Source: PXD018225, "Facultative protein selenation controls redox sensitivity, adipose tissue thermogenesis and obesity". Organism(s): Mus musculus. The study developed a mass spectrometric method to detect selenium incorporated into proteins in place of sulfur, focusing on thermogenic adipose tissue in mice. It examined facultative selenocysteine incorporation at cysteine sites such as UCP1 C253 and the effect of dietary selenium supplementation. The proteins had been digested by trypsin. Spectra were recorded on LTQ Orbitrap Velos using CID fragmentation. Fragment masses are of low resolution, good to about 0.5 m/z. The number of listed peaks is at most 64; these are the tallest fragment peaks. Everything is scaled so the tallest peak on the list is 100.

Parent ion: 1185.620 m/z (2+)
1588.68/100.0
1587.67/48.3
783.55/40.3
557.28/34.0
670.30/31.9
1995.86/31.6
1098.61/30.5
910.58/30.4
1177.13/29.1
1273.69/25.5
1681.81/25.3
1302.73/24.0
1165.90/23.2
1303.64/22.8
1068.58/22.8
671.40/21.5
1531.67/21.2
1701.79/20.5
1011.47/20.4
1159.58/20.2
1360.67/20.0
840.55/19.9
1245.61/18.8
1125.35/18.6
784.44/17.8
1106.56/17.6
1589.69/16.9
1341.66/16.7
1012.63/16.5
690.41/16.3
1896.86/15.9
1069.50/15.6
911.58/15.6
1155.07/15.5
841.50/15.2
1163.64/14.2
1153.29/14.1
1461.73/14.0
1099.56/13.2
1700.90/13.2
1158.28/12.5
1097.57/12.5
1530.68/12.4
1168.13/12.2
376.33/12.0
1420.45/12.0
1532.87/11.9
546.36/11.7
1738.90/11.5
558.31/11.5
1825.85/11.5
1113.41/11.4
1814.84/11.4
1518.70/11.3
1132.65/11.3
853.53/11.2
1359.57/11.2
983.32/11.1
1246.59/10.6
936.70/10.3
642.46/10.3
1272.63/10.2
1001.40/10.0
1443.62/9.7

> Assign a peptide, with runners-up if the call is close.
(tmt)-VC(nem)LIGC(nem)GFSTGYGSAVK(tmt)
Probability correct: 99%

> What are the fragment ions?
y(1) at 376.33, y(3) at 546.36, b(2) at 557.28, b(2) M+1 at 558.31, a(3) at 642.46, b(3) at 670.30, y(5) at 690.41, b(4) at 783.55, b(4) M+1 at 784.44, b(5) at 840.55, y(6) at 853.53, y(7) at 910.58, y(7) M+1 at 911.58, y(8) at 1011.47, y(8) M+1 at 1012.63, b(6) at 1068.58, b(6) M+1 at 1069.50, a(7) at 1097.57, y(9) at 1098.61, y(9) M+1 at 1099.56, b(7) at 1125.35, y(10) at 1245.61, y(10) M+1 at 1246.59, b(8) at 1272.63, y(11) at 1302.73, y(11) M+1 at 1303.64, b(9)-H2O at 1341.66, b(9) at 1359.57, y(12) at 1530.68, y(13) at 1587.67, y(14) at 1700.90

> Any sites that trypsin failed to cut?
No site was missed.